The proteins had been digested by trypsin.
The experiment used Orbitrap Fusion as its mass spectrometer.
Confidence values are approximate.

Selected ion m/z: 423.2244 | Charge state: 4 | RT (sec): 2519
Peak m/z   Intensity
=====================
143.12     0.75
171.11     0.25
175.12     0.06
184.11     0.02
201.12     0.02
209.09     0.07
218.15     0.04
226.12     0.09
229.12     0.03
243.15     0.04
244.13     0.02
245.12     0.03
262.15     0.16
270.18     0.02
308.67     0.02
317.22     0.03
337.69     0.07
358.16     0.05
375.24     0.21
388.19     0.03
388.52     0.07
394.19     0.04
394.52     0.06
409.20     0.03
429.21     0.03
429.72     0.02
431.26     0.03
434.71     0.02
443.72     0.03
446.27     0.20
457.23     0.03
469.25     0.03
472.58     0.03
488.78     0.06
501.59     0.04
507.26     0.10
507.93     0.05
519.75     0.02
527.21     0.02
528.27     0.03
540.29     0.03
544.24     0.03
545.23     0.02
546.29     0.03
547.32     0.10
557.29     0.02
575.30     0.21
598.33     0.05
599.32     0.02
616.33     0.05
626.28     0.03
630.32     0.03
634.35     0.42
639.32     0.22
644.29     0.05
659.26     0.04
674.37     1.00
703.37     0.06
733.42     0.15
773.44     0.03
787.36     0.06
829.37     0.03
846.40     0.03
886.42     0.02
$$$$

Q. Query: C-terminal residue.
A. It is arginine (R).

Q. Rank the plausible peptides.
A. {"AVNKGEDDKVSTALSR": "almost certain"}

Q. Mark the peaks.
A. a2 (143.12); b2 (171.11); y1 (175.12); internal LS (201.12); internal NK (243.15); internal DK (244.13); y2-NH3 (245.12); y2 (262.15); y3 (375.24); y8++ (431.26); y4 (446.27); y13+++ (469.25); y9++ (488.78); y14+++ (507.26); y15+++ (540.29); y10++ (546.29); y5 (547.32); y12-H2O++ (630.32); y6 (634.35); y12++ (639.32); y13++ (703.37); y7 (733.42); b8 (829.37)